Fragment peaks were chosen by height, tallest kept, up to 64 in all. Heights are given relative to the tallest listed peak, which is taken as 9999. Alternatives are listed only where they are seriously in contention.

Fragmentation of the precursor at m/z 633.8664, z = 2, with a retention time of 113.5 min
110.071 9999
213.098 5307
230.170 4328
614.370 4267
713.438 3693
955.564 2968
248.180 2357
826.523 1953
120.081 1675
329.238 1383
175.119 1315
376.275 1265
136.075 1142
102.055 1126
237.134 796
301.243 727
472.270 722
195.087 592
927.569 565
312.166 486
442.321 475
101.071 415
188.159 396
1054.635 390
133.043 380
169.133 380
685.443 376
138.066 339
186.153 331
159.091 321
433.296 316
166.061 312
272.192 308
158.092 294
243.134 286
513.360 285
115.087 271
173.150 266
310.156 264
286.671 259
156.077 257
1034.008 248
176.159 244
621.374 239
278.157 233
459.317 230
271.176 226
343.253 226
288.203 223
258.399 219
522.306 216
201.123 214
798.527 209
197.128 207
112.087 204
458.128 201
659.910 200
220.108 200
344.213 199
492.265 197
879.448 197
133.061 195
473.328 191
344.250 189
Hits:
- [TMT6plex]-VLGDVIEVHG	confident
Chemical formula: C54[13C]4H96N13[15N]O17 | Error: +0.0 ppm | Explained intensity: 68% | Bonds covered: 7 of 9 | Neutral mass: 1265.718 Da | Stretches of unproven order: G3-D4, H9-G10
Labelled peaks: 102.055 is imm. E; 110.071 is imm. H; 195.087 is y2-H2O; 213.098 is y2; 230.170 is cleaved tag; 237.134 is internal VH; 243.134 is internal IE; 301.243 is a1; 312.166 is y3; 329.238 is b1; 442.321 is b2; 614.370 is b4; 685.443 is a5; 713.438 is b5; 798.527 is a6; 826.523 is b6; 927.569 is a7; 955.564 is b7; 1054.635 is b8

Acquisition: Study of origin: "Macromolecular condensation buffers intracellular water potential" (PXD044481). Taxon: Mus musculus. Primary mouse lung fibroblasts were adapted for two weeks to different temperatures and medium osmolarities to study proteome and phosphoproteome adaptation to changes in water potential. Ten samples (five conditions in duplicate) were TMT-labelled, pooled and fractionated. Sample details: material: primary lung fibroblasts; tmt channels: control, hypoosmotic, hyperosmotic, low temperature, high temperature (duplicates) mixed in one run. Peptides were generated by digestion with trypsin. Fragment spectra were generated by HCD and measured on Q Exactive.